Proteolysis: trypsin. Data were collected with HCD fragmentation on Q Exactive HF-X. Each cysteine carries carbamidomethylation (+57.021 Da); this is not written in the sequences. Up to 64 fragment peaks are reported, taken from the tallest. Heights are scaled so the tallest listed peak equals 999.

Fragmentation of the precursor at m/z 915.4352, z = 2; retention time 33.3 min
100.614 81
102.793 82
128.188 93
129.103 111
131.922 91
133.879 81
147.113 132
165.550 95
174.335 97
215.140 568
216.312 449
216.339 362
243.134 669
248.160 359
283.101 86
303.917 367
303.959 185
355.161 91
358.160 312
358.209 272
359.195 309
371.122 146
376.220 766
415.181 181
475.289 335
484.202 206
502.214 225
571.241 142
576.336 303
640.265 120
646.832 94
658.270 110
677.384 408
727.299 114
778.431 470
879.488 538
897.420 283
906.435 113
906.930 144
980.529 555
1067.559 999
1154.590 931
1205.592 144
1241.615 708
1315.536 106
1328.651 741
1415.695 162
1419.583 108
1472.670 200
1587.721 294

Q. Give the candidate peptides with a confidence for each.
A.
#1 LEN(deam)GSSSSSTTTTTVQTK | 0.99

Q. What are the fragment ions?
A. y10 (1067.559), y11 (1154.590), y3 (376.220), y13 (1328.651), y12 (1241.615), b2 (243.134), a2 (215.140), y9 (980.529), y8 (879.488), y7 (778.431), y6 (677.384), y2 (248.160), y4 (475.289), b3 (358.160), y3-NH3 (359.195), y5 (576.336), y16 (1587.721), y3-H2O (358.209), b5 (502.214), b5-H2O (484.202), b4 (415.181), y14 (1415.695), precursor-NH3++ (906.930), b6-H2O (571.241), y1 (147.113), precursor-H2O++ (906.435), y1-H2O (129.103), b7-H2O (658.270)